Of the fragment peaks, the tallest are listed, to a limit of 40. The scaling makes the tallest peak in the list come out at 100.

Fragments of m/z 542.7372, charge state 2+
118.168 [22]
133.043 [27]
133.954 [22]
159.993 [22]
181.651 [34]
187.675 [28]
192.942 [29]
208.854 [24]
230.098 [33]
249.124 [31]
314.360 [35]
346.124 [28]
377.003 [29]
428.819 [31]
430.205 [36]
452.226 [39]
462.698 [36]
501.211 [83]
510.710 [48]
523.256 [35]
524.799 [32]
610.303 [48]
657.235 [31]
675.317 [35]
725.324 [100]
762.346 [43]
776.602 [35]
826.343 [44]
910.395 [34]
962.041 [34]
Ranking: {"SSGQDSAGYGR": "near certain"}
PTMs: none
Elemental formula: C42H65N15O19
Monoisotopic mass: 1083.4581 Da
Mass error: +1.6 ppm
Bonds covered: 5 of 10
Ion assignments: y(7)+ 725.324, y(6)+ 610.303, y(4)+ 452.226, y(5)+ 523.256, y(9)+ 910.395

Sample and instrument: The sample originates from Mycobacterium tuberculosis H37Rv. Digestion enzyme: trypsin. Instrument of acquisition: Orbitrap Eclipse.